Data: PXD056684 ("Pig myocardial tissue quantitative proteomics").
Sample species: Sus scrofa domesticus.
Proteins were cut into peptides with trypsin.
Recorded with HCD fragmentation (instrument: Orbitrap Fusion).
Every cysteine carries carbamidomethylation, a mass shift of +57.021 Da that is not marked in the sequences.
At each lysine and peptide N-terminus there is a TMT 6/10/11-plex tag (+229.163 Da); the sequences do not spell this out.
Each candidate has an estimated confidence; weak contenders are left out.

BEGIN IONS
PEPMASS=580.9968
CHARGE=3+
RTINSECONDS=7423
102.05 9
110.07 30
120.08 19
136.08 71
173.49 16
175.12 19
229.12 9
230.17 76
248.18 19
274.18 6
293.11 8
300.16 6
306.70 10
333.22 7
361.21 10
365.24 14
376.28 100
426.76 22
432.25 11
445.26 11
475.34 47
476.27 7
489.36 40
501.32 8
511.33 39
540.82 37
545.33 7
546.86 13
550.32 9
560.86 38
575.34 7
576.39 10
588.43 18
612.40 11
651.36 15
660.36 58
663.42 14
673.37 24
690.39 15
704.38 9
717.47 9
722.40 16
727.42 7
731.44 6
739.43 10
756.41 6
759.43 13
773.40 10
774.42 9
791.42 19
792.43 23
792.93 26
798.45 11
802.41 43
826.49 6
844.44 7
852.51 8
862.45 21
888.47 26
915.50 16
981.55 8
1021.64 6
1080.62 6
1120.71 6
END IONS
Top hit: SQIDELYSTVK, confident, 99%
Mods: only the fixed ones
Molecular formula: C72[13C]8H131N15[15N]2O25
Calculated monoisotopic mass: 1739.9711 Da
Mass error: -1.5 ppm
Bond coverage: 8 of 10
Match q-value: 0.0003
Protein match: Long-chain-fatty-acid--CoA ligase (ACSL1, A0A0B8S0C6)
Organism: Sus scrofa
Neutral mass: 1739.969 Da
Order taken from the database: S1-Q2, I3-D4
Peak assignments: {"immonium E": 102.05, "immonium Y": 136.08, "tag ion": 230.17, "y1": 376.28, "b2": 445.26, "y2": 475.34, "y3": 576.39, "y4": 663.42, "b4": 673.37, "y10-NH3²⁺": 704.38, "a5": 774.42, "b5": 802.41, "y5": 826.49, "b6": 915.50}